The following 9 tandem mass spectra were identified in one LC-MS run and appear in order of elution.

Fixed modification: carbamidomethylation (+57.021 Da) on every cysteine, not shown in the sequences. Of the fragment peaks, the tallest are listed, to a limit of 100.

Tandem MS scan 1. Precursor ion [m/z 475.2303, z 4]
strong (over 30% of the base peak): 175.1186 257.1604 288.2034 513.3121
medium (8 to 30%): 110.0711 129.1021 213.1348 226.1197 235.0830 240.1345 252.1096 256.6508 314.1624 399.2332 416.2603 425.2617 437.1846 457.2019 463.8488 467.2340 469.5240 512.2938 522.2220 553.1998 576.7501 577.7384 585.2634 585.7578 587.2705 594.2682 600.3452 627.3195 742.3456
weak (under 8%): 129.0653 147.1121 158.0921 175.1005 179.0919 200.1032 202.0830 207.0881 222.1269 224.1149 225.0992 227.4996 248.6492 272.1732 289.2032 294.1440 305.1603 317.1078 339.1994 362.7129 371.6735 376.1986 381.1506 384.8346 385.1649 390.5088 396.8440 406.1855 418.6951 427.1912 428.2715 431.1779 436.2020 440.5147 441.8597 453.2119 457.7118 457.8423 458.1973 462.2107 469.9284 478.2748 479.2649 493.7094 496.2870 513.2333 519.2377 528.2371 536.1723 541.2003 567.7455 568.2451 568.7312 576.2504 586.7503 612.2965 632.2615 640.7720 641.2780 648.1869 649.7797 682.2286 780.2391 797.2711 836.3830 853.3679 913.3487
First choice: EKKEDSHSNDQSPQIR
How sure: high
Molecular formula: C76H124N26O31
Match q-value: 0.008
What each peak is:
110.0711: H immonium
158.0921: y1-NH3
175.1186: y1
202.0830: internal-SN
207.0881: internal-SH-H2O
225.0992: internal-SH
226.1197: internal-PQ
240.1345: b2-H2O
248.6492: y4-NH3(2+)
257.1604: y4(2+)
288.2034: y2
317.1078: internal-SND
339.1994: internal-PQI
399.2332: y3-NH3
416.2603: y3
418.6951: b7-H2O(2+)
462.2107: b8-H2O(2+)
496.2870: y4-NH3
513.3121: y4
519.2377: b9-H2O(2+)
528.2371: b9(2+)
576.7501: b10-H2O(2+)
585.7578: b10(2+)
600.3452: y5
612.2965: b5-H2O
640.7720: b11-H2O(2+)
641.2780: b11-NH3(2+)
649.7797: b11(2+)
836.3830: b7-H2O
Looks chimeric with: NHEGDEDDSHIR [z=3] - b2 252.1096, b3 381.1506, y3 425.2617, y4 512.2938, b5 553.1998, y5 627.3195, y6 742.3456, b7 797.2711

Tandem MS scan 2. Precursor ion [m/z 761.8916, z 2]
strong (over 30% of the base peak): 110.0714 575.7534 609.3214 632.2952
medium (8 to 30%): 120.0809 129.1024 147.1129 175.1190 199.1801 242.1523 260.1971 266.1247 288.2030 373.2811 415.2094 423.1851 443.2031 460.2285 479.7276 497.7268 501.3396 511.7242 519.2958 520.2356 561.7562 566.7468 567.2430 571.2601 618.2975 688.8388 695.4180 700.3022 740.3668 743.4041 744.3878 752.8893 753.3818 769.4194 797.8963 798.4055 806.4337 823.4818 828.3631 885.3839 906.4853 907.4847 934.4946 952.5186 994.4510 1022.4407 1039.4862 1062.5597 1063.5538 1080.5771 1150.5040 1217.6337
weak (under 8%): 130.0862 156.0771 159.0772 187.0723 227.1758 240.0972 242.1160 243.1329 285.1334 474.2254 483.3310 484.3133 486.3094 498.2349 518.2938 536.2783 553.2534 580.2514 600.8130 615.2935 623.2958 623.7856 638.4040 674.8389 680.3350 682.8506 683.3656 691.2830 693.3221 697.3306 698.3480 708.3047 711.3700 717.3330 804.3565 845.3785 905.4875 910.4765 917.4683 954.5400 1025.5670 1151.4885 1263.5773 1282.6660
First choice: TGFHQEQGHQLLK
How sure: very high
Molecular formula: C67H103N21O20
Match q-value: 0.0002
What each peak is:
110.0714: H immonium
120.0809: F immonium
129.1024: y1-H2O
130.0862: y1-NH3
147.1129: y1
159.0772: b2
199.1801: internal-LL-CO
227.1758: internal-LL
260.1971: y2
266.1247: internal-HQ
285.1334: internal-FH
373.2811: y3
415.2094: a4
443.2031: b4
483.3310: y4-H2O
484.3133: y4-NH3
501.3396: y4
511.7242: b9(2+)
553.2534: b5-H2O
566.7468: b10-H2O(2+)
567.2430: b10-NH3(2+)
571.2601: b5
575.7534: b10(2+)
600.8130: y10-NH3(2+)
609.3214: y10(2+)
623.2958: b11-H2O(2+)
623.7856: b11-NH3(2+)
632.2952: b11(2+)
638.4040: y5
682.8506: y11(2+)
688.8388: b12(2+)
695.4180: y6
700.3022: b6
711.3700: y12(2+)
752.8893: parent-H2O(2+)
753.3818: parent-NH3(2+)
823.4818: y7
828.3631: b7
885.3839: b8
952.5186: y8
994.4510: a9
1022.4407: b9
1062.5597: y9-H2O
1063.5538: y9-NH3
1080.5771: y9
1150.5040: b10
1217.6337: y10
1263.5773: b11

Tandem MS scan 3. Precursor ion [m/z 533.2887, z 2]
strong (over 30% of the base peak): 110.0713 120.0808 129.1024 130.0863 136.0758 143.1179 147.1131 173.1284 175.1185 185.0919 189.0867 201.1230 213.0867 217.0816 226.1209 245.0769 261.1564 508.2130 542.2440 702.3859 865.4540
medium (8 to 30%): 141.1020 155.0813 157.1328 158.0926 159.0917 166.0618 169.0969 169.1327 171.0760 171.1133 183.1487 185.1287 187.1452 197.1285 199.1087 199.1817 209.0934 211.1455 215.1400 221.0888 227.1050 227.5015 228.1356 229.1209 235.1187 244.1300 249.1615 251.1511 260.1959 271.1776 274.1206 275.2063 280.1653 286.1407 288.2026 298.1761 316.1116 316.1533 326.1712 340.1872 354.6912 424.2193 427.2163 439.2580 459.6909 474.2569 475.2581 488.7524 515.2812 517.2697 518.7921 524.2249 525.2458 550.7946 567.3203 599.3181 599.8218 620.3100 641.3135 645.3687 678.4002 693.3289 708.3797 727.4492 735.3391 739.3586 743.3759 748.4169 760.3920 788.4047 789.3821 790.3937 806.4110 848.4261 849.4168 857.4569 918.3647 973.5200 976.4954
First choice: STAQLYNLR
How sure: high
Molecular formula: C46H76N14O15
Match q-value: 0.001
What each peak is:
136.0758: Y immonium
158.0926: y1-NH3
171.0760: b2-H2O
175.1185: y1
189.0867: b2
271.1776: y2-NH3
288.2026: y2
678.4002: y5

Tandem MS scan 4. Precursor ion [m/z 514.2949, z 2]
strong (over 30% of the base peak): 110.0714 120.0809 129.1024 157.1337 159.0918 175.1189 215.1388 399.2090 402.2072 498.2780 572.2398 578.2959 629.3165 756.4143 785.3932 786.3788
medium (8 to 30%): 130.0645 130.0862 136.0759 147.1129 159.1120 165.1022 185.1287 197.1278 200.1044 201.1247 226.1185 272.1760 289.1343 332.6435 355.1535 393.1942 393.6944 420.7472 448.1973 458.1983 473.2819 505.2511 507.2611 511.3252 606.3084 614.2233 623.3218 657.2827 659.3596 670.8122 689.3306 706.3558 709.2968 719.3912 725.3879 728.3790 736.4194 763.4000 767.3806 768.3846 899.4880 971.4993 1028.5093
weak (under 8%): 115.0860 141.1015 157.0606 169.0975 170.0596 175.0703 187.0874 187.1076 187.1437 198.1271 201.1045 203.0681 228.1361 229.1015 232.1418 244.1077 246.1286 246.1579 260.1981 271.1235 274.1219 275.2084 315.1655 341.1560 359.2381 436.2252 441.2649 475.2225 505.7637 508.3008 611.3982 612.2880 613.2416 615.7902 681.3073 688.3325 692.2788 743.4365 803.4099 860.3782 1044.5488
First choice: KYLDTFLK
How sure: high
Molecular formula: C50H78N10O13
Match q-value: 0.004
What each peak is:
120.0809: F immonium
129.1024: y1-H2O
130.0862: y1-NH3
136.0759: Y immonium
147.1129: y1
260.1981: y2
606.3084: y5-NH3
719.3912: y6-NH3
736.4194: y6
768.3846: b6
899.4880: y7

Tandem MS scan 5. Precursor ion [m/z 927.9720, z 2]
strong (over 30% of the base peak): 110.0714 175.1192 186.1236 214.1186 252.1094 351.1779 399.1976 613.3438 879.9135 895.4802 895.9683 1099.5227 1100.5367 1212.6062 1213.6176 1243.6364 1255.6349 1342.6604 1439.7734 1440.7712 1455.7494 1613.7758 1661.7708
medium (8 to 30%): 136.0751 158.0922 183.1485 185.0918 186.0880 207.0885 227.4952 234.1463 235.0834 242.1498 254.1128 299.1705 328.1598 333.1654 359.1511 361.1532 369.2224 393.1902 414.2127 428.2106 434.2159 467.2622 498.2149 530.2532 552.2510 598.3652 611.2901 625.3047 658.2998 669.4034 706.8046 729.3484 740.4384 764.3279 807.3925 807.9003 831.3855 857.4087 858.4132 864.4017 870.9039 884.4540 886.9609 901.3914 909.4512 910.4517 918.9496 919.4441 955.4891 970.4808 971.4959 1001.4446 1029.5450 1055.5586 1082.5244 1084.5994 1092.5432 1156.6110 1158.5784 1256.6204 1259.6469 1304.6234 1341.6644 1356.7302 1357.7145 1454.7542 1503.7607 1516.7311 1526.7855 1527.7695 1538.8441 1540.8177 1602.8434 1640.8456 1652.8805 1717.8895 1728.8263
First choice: LQPSSSPETSLDPFPPR
How sure: high
Molecular formula: C82H127N21O28
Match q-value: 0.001
What each peak is:
158.0922: y1-NH3
175.1192: y1
242.1498: b2
369.2224: y3
613.3438: y5
807.3925: y15(2+)
807.9003: y15(2+) isotope
918.9496: parent-H2O(2+)
919.4441: parent-NH3(2+)
1029.5450: y9
1158.5784: y10
1255.6349: y11
1342.6604: y12
1516.7311: y14
1613.7758: y15
Looks chimeric with: HNVM(ox)ISTEWAAPNVLR [z=2] - b2 252.1094, b3 351.1779, b4 498.2149, y5 598.3652, y6 669.4034, y7 740.4384, y9 1055.5586, y10 1156.6110, y11 1243.6364, y12 1356.7302, y13 1503.7607

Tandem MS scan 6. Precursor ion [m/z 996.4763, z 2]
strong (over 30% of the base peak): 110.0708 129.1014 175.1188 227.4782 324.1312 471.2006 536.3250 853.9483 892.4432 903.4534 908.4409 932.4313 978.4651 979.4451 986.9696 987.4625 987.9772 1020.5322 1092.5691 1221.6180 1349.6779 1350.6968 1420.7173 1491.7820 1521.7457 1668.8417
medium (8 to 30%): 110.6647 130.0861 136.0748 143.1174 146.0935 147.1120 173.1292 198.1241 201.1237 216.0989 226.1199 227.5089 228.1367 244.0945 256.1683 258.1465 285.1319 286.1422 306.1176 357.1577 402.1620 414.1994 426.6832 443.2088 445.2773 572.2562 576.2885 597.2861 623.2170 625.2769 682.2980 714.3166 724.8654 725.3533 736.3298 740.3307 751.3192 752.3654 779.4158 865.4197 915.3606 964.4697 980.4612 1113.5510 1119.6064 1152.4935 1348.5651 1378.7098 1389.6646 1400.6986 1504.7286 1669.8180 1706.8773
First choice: GEHFTAQELAEQDTFLR
How sure: very high
Molecular formula: C87H130N24O30
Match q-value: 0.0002
What each peak is:
110.0708: H immonium
175.1188: y1
306.1176: b3-H2O
324.1312: b3
443.2088: a4
471.2006: b4
536.3250: y4
572.2562: b5
625.2769: b6-H2O
752.3654: y13-H2O(2+)
779.4158: y6
903.4534: y15(2+)
908.4409: y7
987.4625: parent-H2O(2+)
987.9772: parent-NH3(2+)
1092.5691: y9
1221.6180: y10
1349.6779: y11
1420.7173: y12
1504.7286: y13-NH3
1521.7457: y13
1668.8417: y14

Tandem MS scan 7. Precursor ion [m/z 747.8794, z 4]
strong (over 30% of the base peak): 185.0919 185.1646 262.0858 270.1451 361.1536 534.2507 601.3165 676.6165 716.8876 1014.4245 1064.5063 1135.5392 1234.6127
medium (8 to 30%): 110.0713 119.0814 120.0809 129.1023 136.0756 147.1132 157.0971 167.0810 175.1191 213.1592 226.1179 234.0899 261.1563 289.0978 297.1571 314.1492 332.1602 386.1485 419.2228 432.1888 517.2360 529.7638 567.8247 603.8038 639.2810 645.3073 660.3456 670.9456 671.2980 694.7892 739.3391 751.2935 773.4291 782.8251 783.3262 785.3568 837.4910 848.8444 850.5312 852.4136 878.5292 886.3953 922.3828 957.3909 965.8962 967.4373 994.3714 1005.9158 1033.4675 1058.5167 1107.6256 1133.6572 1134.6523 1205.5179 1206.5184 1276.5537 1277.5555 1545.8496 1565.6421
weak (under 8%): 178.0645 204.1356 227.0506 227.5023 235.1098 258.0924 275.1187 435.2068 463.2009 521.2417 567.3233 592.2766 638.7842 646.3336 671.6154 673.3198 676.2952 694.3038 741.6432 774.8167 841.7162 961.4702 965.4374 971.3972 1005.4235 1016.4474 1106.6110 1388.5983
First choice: YQIHTGLQHQIILPCQPSCIPLDEK
How sure: high
Molecular formula: C132H210N36O39S2
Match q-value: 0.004
What each peak is:
110.0713: H immonium
129.1023: y1-H2O
136.0756: Y immonium
147.1132: y1
529.7638: y9(2+)
601.3165: y5
603.8038: b10(2+)
660.3456: b11(2+)
716.8876: b12(2+)
773.4291: b13(2+)
961.4702: y8
1058.5167: y9
1234.6127: b21-NH3(2+)
1545.8496: b13
Looks chimeric with: TCVAPDIFAENMK [z=2] - b2 262.0858, b3 361.1536, b4 432.1888, y4 521.2417, y5 592.2766, y6 739.3391, y9 1064.5063, y10 1135.5392

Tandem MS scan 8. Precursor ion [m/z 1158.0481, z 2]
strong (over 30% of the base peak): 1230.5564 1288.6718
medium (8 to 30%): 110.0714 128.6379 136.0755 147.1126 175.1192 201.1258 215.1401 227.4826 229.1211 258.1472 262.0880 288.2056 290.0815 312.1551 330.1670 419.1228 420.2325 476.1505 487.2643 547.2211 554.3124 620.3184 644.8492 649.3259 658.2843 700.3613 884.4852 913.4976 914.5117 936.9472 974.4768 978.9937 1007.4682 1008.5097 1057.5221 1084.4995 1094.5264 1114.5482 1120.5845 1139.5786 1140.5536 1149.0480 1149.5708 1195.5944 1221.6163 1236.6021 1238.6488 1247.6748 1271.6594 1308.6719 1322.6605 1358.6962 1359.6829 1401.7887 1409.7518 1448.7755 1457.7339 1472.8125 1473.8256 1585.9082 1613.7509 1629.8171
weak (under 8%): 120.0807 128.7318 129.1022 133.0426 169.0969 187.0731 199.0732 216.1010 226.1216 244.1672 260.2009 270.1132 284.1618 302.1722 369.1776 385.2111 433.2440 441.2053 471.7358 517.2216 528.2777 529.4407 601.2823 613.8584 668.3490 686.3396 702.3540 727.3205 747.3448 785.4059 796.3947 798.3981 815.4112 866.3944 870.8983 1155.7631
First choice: DLTLNEGDVHTLGCGIAECLK
How sure: very high
Molecular formula: C96H159N27O35S2
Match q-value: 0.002
What each peak is:
110.0714: H immonium
129.1022: y1-H2O
147.1126: y1
201.1258: a2
229.1211: b2
260.2009: y2
302.1722: a3
312.1551: b3-H2O
330.1670: b3
420.2325: y3
620.3184: y5
686.3396: b6
815.4112: y15(2+)
870.8983: y16-H2O(2+)
936.9472: y17(2+)
1007.4682: y9
1094.5264: b10
1120.5845: y10
1149.0480: parent-H2O(2+)
1149.5708: parent-NH3(2+)
1195.5944: b11
1221.6163: y11
1308.6719: b12
1358.6962: y12
1457.7339: y13
1629.8171: y15

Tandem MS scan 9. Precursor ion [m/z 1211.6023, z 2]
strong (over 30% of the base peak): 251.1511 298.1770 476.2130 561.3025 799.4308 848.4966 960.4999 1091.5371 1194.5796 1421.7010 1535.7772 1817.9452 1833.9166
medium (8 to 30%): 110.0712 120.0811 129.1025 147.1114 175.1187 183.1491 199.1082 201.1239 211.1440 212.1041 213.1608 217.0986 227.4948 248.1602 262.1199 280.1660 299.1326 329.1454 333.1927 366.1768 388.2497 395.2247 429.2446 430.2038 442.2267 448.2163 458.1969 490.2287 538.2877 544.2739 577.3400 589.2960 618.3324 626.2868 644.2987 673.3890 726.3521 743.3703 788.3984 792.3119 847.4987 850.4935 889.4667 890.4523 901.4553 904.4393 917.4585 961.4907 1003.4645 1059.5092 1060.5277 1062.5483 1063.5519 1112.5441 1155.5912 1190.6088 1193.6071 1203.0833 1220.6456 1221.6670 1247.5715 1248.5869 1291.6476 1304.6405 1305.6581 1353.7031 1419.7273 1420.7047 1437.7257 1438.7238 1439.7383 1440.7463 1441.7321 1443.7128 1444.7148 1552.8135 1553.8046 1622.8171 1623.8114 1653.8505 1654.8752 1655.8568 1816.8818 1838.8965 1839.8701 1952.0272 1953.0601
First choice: FGGVDIPNSPFTVMATDGEVAAVK
How sure: very high
Molecular formula: C108H168N26O35S
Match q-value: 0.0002
What each peak is:
120.0811: F immonium
129.1025: y1-H2O
147.1114: y1
262.1199: b3
299.1326: internal-PNS
329.1454: internal-GGVD
388.2497: y4
448.2163: a5
458.1969: b5-H2O
476.2130: b5
561.3025: a6
589.2960: b6
673.3890: y7
889.4667: y9
917.4585: y18(2+)
960.4999: y10
1091.5371: y11
1190.6088: y12
1203.0833: parent-NH3(2+)
1291.6476: y13
1420.7047: y14-H2O
1421.7010: y14-NH3
1438.7238: y14
1439.7383: y14 isotope
1440.7463: y14 2nd isotope
1444.7148: b14-H2O
1535.7772: y15
1622.8171: y16
1623.8114: y16 isotope
1816.8818: y18-NH3
1833.9166: y18

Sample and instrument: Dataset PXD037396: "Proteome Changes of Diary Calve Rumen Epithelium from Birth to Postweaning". Organism(s): Bos taurus. Sample conditions: strain: Holstein; material: rumen epithelium. Digestion was done with trypsin. Run on Q Exactive HF, fragmented with HCD.